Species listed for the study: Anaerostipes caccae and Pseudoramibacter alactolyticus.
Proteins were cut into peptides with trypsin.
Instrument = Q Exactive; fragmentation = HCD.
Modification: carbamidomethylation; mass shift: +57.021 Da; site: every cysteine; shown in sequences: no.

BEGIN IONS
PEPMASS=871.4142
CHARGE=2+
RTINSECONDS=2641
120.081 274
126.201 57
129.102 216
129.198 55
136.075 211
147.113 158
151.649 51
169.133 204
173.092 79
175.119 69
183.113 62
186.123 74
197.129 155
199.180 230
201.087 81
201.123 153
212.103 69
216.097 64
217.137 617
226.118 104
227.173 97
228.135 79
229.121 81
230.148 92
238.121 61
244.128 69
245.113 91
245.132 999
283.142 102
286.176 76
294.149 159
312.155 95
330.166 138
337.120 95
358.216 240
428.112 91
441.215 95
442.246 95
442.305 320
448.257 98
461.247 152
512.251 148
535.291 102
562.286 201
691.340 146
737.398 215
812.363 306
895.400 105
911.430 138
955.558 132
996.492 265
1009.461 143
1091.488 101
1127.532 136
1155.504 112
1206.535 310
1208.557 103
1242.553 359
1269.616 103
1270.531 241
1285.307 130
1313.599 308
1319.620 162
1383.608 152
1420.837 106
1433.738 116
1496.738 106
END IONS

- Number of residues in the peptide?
  Its length is 15 residues.

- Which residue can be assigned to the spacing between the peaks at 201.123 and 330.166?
  The residue matching the gap of 129.043 is glutamate (E), residue mass 129.043.

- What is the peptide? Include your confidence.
  LSEVADMCVYLASQR (prob. 99%)

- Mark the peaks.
  175.12: y1 | 461.25: y4 | 737.40: y6 | 996.49: y8 | 1127.53: y9 | 1242.55: y10 | 1313.60: y11 | 201.12: b2 | 330.17: b3 | 183.11: b2-H2O | 312.16: b3-H2O | 136.08: imm Y

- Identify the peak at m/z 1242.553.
  m/z 1242.553 is labelled y10, which refers to the last 10 residues (DMCVYLASQR), charge 1+.

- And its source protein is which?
  Oxidoreductase, short chain dehydrogenase/reductase family protein (ANACAC_03734, B0MJC2, Anaerostipes caccae), residues 272 to 286; number of other genes with the same peptide: 1.

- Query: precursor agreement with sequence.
  The deviation from the calculated m/z of 871.4160 is -2.1 ppm.

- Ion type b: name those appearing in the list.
  b2 and b3.